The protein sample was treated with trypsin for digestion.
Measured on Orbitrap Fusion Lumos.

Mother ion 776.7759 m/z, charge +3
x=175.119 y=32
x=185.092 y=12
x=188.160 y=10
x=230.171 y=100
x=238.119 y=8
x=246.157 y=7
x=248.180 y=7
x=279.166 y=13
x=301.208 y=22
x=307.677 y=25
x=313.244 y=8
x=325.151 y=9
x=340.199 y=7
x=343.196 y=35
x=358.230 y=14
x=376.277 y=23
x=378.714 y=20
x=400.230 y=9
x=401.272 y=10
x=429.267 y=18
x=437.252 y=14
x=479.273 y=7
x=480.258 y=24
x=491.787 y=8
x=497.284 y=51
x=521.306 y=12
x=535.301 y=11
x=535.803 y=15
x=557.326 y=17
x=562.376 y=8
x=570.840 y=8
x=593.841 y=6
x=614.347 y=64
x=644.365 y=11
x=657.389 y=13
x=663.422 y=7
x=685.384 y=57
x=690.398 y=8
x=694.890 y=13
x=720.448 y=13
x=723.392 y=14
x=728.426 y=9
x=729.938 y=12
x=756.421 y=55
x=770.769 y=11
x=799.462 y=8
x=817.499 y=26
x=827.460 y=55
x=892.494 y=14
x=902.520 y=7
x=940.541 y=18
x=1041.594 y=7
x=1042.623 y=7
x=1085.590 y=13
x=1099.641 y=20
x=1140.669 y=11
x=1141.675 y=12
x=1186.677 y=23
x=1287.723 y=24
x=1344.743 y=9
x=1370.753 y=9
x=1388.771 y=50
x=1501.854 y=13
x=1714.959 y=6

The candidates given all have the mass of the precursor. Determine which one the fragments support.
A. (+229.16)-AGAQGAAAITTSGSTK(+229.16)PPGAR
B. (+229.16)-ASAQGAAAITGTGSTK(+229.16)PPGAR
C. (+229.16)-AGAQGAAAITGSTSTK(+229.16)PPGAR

Option A. The b and y ion matches total 24 for A, 8 for B and 21 for C.

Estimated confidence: very strong
Assigned peaks:
175.119 → y_1
230.171 → tag ion
246.157 → y_2
301.208 → b_1
358.230 → b_2
400.230 → y_4
401.272 → a_3
429.267 → b_3
480.258 → y_5-NH3
497.284 → y_5
557.326 → b_4
593.841 → y_10^2+
614.347 → b_5
644.365 → y_11^2+
657.389 → a_6
685.384 → b_6
694.890 → y_12^2+
728.426 → a_7
756.421 → b_7
770.769 → precursor-H2O^3+
799.462 → a_8
827.460 → b_8
940.541 → b_9
1041.594 → b_10
1042.623 → y_8
1099.641 → y_9
1186.677 → y_10
1287.723 → y_11
1370.753 → y_12-H2O
1388.771 → y_12
1501.854 → y_13
1714.959 → y_16